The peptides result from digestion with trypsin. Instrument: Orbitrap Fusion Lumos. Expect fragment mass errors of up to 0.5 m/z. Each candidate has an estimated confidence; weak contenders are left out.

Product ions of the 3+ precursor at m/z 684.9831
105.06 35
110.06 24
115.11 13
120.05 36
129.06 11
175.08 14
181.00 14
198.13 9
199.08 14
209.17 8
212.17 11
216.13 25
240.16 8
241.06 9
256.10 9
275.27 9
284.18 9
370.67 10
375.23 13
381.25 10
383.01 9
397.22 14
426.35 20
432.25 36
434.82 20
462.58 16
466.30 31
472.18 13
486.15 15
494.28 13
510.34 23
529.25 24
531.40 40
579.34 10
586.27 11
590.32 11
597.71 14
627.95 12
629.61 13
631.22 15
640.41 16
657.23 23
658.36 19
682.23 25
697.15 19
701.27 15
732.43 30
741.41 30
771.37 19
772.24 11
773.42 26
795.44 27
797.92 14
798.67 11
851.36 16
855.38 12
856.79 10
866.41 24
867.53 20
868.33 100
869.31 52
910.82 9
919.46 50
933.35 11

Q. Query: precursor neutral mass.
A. By the relation M = (m/z − 1.00728) × 3, M is 2051.927 Da.

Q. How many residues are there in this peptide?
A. 18 residues long.

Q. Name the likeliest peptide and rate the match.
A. SQGADLHHNC(cam)C(cam)EIVGSLR, 99%

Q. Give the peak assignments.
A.
175.08 y1
375.23 y3
432.25 y4
531.40 y5
773.42 y7
933.35 y8
741.41 y12++
797.92 y13++
855.38 y14++
919.46 y16++
216.13 b2
198.13 b2-H2O
199.08 b2-NH3
256.10 b3-NH3
110.06 H immonium

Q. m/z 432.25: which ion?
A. Ion y4 is the peak at m/z 432.25: the last 4 residues (GSLR), charge 1+.

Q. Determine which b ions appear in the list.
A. b2.

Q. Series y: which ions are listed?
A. y1, y3, y4, y5, y7, y8, y12, y13, y14 and y16.

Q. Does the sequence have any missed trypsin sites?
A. No, none.